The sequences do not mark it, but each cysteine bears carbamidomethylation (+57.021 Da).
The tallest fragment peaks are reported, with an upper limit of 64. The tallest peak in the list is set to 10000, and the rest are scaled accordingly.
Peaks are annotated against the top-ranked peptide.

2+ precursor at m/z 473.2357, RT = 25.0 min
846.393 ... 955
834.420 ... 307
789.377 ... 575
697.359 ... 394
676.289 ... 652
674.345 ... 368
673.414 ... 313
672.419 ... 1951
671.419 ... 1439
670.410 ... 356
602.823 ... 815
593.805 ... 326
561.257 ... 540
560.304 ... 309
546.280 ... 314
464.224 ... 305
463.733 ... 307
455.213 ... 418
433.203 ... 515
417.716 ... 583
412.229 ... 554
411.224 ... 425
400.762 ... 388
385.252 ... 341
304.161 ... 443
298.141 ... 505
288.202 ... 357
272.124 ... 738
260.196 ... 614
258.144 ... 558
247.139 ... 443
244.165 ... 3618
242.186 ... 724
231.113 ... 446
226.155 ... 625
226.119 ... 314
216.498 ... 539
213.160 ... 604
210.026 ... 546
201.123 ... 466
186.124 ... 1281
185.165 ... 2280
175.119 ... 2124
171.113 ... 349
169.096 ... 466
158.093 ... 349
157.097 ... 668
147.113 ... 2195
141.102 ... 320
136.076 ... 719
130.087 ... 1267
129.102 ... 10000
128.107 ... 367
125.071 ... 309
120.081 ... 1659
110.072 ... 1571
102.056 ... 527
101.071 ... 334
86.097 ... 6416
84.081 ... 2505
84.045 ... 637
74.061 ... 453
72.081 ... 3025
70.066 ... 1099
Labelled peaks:
y1 +R 175.119
y2 +E 304.161
y3 +E 433.203
y4 +Q 561.257
y5 +L 674.345
y6 +D 789.377
y7 +G 846.393
b2 +VG 157.097
b3 +D 272.124
y1-NH3 158.093
a2 129.102
prec-H2O^2 464.224
immonium V 72.081
immonium E-H2O 84.045
immonium L/I 86.097
immonium Q 101.071
immonium E 102.056
Call: VGDLQEER
Confidence in the match: very strong
PTMs: none
Theoretical neutral mass: 944.4563 Da
Mass error: +0.6 ppm
Matched intensity: 43%
Bonds covered: 7 of 7
From protein: Malonate--CoA ligase ACSF3, mitochondrial (Acsf3, Q3URE1)
Protein's organism: Mus musculus
Neutral mass: 944.457 Da

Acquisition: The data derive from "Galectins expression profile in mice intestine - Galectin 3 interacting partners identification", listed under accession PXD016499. The sample is from Mus musculus. Recorded for this sample: strain: C57BL/6; material: jejunum enterocytes. Digestion: trypsin. Fragmentation used: HCD.